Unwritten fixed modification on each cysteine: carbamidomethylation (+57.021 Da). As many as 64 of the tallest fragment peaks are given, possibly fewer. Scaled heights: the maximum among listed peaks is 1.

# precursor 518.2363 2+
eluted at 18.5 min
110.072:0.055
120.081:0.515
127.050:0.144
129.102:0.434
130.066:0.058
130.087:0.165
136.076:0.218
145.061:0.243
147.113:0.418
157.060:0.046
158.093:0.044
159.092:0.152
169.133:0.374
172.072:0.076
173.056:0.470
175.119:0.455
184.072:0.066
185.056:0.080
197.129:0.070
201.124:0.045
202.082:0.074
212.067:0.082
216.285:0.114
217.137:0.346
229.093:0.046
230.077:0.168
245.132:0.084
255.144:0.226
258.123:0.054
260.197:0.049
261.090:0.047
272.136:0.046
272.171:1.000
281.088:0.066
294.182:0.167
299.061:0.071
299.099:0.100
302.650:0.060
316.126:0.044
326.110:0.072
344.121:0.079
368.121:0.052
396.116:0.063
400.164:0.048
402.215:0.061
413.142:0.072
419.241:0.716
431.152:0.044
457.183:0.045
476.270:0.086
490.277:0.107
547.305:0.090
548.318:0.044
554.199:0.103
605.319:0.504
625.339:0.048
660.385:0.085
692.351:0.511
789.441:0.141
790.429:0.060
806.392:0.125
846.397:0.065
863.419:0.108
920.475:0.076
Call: DGGNSWFPR - 0.99
PTMs: none | Calculated monoisotopic mass: 1034.4570 Da | Intensity explained: 57% | Bond coverage: 7 of 8 | Source protein: Photosystem II stability/assembly factor (LOC100843413, A0A0Q3H0S0) | Taxon: Brachypodium distachyon
Labelled peaks: 120.081 -> immonium F, 145.061 -> a(2), 158.093 -> y(1)-NH3, 159.092 -> immonium W, 172.072 -> GN internal, 173.056 -> b(2), 175.119 -> y(1), 202.082 -> a(3), 212.067 -> b(3)-H2O, 229.093 -> GGN internal, 230.077 -> b(3), 255.144 -> y(2)-NH3, 272.171 -> y(2), 316.126 -> a(4), 326.110 -> b(4)-H2O, 344.121 -> b(4), 402.215 -> y(3)-NH3, 413.142 -> b(5)-H2O, 419.241 -> y(3), 431.152 -> b(5), 605.319 -> y(4), 692.351 -> y(5), 806.392 -> y(6), 846.397 -> y(7)-NH3, 863.419 -> y(7)

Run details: The sample material stems from Brachypodium distachyon. Sample conditions: material: leaf; health: healthy; extract: co-immunoprecipitation eluate, in-gel trypsin digest. Enzyme used for proteolysis: trypsin. Acquired on Q Exactive HF with HCD.